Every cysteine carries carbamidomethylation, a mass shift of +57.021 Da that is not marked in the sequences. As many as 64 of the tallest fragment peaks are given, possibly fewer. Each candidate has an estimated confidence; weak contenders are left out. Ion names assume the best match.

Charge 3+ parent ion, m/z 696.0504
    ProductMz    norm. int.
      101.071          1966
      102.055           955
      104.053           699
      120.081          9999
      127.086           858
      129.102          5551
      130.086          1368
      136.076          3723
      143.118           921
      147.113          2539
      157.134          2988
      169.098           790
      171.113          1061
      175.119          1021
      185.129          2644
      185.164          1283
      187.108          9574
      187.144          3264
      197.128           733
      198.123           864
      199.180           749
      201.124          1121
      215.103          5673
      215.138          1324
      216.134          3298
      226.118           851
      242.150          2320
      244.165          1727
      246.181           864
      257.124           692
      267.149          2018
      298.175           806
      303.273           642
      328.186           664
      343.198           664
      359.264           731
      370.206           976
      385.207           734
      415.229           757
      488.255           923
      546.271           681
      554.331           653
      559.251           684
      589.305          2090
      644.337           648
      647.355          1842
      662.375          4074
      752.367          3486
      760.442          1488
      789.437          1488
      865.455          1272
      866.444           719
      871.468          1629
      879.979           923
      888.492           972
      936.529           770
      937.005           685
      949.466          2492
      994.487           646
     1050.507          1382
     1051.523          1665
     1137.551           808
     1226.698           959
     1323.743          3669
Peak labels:
147.113 y(1)
647.355 y(5)
760.442 y(6)
888.492 y(7)
1226.698 y(11)
1323.743 y(12)
662.375 y(12)²⁺
879.979 y(16)²⁺
936.529 y(17)²⁺
215.103 b(2)
328.186 b(3)
385.207 b(4)
129.102 y(1)-H2O
130.086 y(1)-NH3
871.468 y(7)-NH3
187.108 a(2)
226.118 int. PGA
242.150 int. GAL
370.206 int. QQL
101.071 immonium Q
104.053 immonium M
136.076 immonium Y
Peptide matches:
- DVLGYSKPPGALQLMQQLK	0.99
Mods: none | Formula: C94H156N24O27S | Calculated mass: 2085.1292 Da | Mass error: +0.1 ppm | Matched intensity: 46% | Bonds covered: 9 of 18 | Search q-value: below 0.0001 | Protein match: D-2-hydroxyglutarate dehydrogenase, mitochondrial (D2HGDH, Q8N465) | Position in protein: 484-502
Likely interfering peptide: AILQQLGLNSTCDDSILVK, 3+, precursor 696.71. Ions: b(2) 185.129, y(2) 246.181, y(3) 359.264, b(5) 554.331, y(7) 789.437, y(8) 949.466, y(9) 1050.507, y(10) 1137.551

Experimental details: The specimen is from Homo sapiens. Conditions of this sample: material: brain tissue; clinical group: idiopathic Parkinson's disease. The peptides result from digestion with trypsin. Spectra from Q Exactive HF, fragmentation method HCD.